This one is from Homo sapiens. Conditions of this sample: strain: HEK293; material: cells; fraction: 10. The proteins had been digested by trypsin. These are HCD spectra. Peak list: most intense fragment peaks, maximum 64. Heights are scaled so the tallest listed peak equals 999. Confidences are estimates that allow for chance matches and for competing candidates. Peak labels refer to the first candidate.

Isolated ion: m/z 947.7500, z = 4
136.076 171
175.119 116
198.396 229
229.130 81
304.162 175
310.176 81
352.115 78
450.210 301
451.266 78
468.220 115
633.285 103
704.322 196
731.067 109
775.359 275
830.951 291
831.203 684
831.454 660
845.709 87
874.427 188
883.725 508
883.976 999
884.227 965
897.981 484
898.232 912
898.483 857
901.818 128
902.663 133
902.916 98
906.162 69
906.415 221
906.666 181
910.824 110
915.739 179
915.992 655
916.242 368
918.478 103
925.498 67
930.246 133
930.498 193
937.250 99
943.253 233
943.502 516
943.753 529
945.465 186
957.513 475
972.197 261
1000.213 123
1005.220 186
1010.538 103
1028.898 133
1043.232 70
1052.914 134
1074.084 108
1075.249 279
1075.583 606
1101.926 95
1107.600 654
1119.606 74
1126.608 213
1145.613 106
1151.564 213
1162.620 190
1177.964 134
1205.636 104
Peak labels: y1 at 175.119, y2 at 304.162, y5 at 633.285, y6 at 704.322, y7 at 775.359, y8 at 874.427, y9 at 945.465, y22(2+) at 1074.084, y29(3+) at 957.513, y30(3+) at 1000.213, y32(3+) at 1075.249, y33(3+) at 1107.600, y34(3+) at 1126.608, y35(3+) at 1145.613, y36(3+) at 1177.964, y37(4+) at 897.981, y38(4+) at 915.739, b7 at 468.220, b11 at 918.478, b23(3+) at 731.067, b30(3+) at 910.824, b32(3+) at 972.197, b33(3+) at 1005.220, b34(3+) at 1028.898, b7-18 at 450.210, prec-18(4+) at 943.253, prec-17(4+) at 943.502, int PPQK at 451.266, y37(4+) M+1 at 898.232, y37(4+) M+2 at 898.483, y38(4+) M+1 at 915.992, y38(4+) M+2 at 916.242, prec-17(4+) M+1 at 943.753, y32(3+) M+1 at 1075.583
Interpretation: AGAGPGGPPQKPAPSSQRKPPARPSAAAAAIAVAAAEEER (90%)
PTMs: none; Theoretical neutral mass: 3786.9878 Da; Precursor error: -4.5 ppm; Order taken from the database: A1-G2, P9-Q10, P12-R18, K19-R23, P24-A30, A36-E38